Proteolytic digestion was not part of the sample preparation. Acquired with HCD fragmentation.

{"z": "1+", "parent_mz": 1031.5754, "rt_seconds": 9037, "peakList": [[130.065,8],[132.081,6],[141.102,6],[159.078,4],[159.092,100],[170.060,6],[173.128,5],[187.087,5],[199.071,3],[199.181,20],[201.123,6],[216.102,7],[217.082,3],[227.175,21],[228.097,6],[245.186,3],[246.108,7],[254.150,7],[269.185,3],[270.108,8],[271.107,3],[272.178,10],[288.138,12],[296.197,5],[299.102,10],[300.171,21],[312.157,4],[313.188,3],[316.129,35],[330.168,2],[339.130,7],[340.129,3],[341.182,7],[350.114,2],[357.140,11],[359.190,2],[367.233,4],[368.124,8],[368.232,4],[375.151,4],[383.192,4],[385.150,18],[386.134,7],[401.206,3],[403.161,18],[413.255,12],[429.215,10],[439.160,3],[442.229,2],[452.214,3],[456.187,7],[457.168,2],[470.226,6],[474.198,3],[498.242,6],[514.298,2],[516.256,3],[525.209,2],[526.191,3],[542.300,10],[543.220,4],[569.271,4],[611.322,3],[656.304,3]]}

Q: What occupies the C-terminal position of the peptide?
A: It is leucine or isoleucine (L/I).

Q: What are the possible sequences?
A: ILWESASLL
Confidence: 0.95
Runners-up: none close

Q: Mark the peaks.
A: 159.09 -> immonium W, 199.18 -> a2, 227.18 -> b2, 228.10 -> internal-SAS-H2O, 245.19 -> y2, 246.11 -> internal-SAS, 359.19 -> internal-SASL, 375.15 -> internal-ESAS, 385.15 -> internal-WES-H2O, 403.16 -> internal-WES, 413.26 -> b3, 429.22 -> internal-LWE, 474.20 -> internal-WESA, 542.30 -> b4, 611.32 -> b5-H2O

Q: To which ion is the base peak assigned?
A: m/z 159.092, ion immonium W, the immonium ion of tryptophan.

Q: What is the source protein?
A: Complement C3 (C3, Q2UVX4, Bos taurus), residues 1310 to 1318.

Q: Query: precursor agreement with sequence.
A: Referenced to the computed m/z of 1031.5772, the error is -1.7 ppm.